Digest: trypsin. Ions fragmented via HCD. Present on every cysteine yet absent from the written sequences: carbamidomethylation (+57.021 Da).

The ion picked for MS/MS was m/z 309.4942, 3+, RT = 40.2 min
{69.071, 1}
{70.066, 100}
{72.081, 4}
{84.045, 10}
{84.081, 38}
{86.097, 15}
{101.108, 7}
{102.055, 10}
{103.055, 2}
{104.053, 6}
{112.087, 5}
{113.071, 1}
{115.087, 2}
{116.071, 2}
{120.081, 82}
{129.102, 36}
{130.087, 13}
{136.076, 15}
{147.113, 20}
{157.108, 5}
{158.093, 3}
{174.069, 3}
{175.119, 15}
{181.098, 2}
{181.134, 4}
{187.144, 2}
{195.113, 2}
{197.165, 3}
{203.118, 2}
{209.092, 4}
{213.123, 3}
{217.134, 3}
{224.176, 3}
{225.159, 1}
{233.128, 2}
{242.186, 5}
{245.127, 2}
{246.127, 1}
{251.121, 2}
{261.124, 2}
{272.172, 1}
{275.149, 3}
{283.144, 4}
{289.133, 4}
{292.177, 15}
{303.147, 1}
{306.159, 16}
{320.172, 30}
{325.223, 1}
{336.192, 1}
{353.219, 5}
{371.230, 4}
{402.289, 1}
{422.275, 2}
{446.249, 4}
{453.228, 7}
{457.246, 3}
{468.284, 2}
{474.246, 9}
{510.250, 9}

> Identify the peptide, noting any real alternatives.
RYPGFMR
Assignment confidence: 99%

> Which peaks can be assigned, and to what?
70.066: imm P | 120.081: imm F | 320.172: b2 | 306.159: y2 | 136.076: imm Y | 292.177: a2 | 175.119: y1 | 474.246: b4 | 510.250: y4 | 453.228: y3 | 104.053: imm M | 157.108: y1-18 | 112.087: imm R-17 | 289.133: y2-17 | 446.249: a4 | 158.093: y1-17 | 261.124: YP internal | 233.128: YP-28 internal | 303.147: b2-17

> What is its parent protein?
Serrate RNA effector molecule homolog (SRRT, Q9BXP5), residues 443 to 449.

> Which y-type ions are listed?
y1, y2, y3 and y4.

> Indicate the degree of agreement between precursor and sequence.
Calculated m/z 309.4937 implies an error of +1.6 ppm.

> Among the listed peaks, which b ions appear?
b2 and b4.